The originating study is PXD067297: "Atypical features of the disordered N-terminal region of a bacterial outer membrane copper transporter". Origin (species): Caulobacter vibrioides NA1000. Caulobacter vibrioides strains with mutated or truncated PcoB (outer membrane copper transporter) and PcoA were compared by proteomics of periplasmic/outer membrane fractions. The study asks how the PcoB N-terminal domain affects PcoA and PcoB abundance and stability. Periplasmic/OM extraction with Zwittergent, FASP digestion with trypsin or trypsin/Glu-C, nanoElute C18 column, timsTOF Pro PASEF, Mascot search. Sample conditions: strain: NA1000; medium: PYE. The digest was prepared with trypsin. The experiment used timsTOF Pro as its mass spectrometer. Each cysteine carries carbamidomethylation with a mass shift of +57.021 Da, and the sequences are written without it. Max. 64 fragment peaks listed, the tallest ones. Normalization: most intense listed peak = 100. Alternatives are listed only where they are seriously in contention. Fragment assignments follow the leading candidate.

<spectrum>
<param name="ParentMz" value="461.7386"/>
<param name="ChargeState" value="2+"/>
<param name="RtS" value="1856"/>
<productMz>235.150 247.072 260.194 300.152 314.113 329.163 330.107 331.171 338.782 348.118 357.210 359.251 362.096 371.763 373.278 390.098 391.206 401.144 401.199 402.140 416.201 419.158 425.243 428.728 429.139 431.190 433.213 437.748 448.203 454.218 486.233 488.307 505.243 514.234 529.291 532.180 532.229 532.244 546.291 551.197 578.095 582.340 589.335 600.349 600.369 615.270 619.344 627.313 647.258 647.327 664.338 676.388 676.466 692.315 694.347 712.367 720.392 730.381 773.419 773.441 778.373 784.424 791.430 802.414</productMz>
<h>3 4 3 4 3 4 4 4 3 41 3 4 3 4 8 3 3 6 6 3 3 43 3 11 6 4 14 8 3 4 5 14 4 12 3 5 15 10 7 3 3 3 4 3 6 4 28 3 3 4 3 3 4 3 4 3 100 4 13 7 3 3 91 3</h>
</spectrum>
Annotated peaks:
mz,ion
247.072,int(MD)
260.194,y2
330.107,int(TMD-H2O)
348.118,int(TMD)
373.278,y3
419.158,int(ATMD)
488.307,y4
532.180,b5-H2O
619.344,y5
720.392,y6
773.419,y7-H2O
791.430,y7
Candidate: MATMDIIK
Assignment confidence: 0.99
Alternatives: nothing close
Mods: none; Formula: C39H71N9O12S2; Calculated mass: 921.4664 Da; Precursor mass error: -4.0 ppm; Explained intensity: 60%; Backbone bonds with an ion: 6 of 7; Source protein: Succinate--CoA ligase [ADP-forming] subunit beta (sucC, B8GYZ1); Protein positions: 280-287